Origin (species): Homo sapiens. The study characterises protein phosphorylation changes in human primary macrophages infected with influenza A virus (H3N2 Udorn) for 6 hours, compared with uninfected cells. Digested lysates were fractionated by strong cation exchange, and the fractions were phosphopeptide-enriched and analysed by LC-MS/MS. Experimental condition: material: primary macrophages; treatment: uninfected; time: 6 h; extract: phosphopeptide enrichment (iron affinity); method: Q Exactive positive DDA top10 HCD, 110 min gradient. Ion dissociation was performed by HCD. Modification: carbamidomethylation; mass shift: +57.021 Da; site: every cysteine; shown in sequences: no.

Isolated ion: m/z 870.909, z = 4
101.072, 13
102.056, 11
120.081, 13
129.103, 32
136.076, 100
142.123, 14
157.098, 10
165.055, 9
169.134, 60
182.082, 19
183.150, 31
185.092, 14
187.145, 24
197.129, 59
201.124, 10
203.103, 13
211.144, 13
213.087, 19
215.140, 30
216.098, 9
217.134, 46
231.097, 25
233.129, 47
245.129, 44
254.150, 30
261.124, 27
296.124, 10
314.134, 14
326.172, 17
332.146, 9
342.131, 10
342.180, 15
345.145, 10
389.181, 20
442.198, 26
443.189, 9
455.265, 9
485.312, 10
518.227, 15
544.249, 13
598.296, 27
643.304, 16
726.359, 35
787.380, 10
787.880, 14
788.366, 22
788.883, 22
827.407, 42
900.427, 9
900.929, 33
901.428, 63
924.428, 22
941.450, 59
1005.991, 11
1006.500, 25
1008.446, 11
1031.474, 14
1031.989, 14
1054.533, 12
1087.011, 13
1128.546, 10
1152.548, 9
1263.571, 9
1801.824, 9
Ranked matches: {"ITETESPYQELQGQRSDVYSDLNTQRPYY": "90%"}
Chemical formula: C151H226N40O55 | Theoretical neutral mass: 3479.6117 Da | Intensity explained: 40% | Cleavages seen: 9 of 28 | From protein: TYRO protein tyrosine kinase-binding protein (TYROBP, O43914) | Taxon: Homo sapiens | Residues the ladder does not order: I1-T2, E3-D21
Peak identities: 136.076 -> imm Y, 197.129 -> b2-H2O, 941.450 -> y7, 827.407 -> y6, 726.359 -> y5, 215.140 -> b2, 598.296 -> y4, 442.198 -> y3, 187.145 -> a2, 389.181 -> int. PYQ, 182.082 -> y1, 326.172 -> b3-H2O, 518.227 -> int. PYQE, 314.134 -> int. ESP, 101.072 -> imm Q, 1087.011 -> y18-NH3++, 1054.533 -> y8, 102.056 -> imm E, 296.124 -> int. ESP-H2O, 345.145 -> y2, 332.146 -> int. TET